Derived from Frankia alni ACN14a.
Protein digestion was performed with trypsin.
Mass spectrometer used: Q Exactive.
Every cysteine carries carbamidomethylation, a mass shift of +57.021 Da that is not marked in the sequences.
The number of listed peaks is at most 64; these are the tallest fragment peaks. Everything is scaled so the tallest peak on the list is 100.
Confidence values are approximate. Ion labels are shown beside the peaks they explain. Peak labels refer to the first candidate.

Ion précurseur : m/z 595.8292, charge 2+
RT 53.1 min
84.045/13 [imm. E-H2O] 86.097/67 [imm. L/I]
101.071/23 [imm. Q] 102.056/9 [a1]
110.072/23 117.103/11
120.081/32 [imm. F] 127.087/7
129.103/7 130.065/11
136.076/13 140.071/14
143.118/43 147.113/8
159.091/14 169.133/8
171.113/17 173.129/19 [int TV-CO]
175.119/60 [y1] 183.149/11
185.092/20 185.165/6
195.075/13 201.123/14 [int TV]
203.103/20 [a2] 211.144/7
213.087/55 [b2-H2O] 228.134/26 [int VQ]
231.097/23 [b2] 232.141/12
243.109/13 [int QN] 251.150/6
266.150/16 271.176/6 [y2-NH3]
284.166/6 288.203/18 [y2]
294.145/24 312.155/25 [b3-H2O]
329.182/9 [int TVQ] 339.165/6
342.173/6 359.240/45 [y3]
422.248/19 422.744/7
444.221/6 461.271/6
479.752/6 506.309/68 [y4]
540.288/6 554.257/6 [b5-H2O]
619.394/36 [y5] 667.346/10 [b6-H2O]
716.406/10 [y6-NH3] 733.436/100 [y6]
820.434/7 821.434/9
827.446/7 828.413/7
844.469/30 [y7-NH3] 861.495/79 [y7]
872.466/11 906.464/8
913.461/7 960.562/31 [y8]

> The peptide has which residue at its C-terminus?
The residue is arginine (R).

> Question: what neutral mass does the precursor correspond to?
Evaluating 2 × (m/z − 1.00728) gives 1189.644 Da.

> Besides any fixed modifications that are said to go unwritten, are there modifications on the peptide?
None to report.

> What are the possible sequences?
ETVQNLFALR (prob. 99%)

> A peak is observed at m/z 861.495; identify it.
The signal at m/z 861.495 corresponds to y7, namely the last 7 residues (QNLFALR), charge 1+.

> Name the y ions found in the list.
y1, y2, y3, y4, y5, y6, y7 and y8.

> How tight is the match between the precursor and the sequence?
Error in ppm: -1.4 (calculated m/z 595.8300).

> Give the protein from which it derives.
Glucose-6-phosphate 1-dehydrogenase (zwf, Q0RH17), residues 208 to 217.